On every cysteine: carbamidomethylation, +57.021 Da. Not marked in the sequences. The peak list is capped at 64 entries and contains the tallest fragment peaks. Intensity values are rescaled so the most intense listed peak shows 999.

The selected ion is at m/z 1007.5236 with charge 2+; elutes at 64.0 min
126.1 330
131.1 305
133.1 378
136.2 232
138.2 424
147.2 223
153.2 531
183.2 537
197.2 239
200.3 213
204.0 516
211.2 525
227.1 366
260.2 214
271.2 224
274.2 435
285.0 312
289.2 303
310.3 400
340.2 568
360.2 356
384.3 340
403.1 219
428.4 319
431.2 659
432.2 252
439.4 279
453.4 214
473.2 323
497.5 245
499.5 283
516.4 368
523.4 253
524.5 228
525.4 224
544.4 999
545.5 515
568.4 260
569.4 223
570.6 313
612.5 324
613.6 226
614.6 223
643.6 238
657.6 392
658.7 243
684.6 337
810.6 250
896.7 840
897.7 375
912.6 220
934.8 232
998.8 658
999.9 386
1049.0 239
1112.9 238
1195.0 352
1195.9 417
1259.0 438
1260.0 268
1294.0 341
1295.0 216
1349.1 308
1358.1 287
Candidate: LCAGAAIVFLSTSNTM[Oxidation]TIK
ID confidence: 0.99
PTMs: oxidation on M16; Chemical formula: C87H148N22O28S2; Calculated monoisotopic mass: 2013.0275 Da; Bond coverage: 8 of 18; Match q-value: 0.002; Order not shown by the fragments: L1-C2, A3-A5, F9-T12, S13-T17
Peak identities: 147.2 (y_1); 260.2 (y_2); 274.2 (b_2); 384.3 (b_4-H2O); 473.2 (b_5); 544.4 (b_6); 657.6 (b_7); 810.6 (y_7); 1259.0 (y_11); 1260.0 (y_11 13C)

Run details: Source species: Sus scrofa domesticus. The digestion used trypsin. Acquisition details: instrument Orbitrap Fusion, fragmentation HCD. Expect fragment mass errors of up to 0.5 m/z.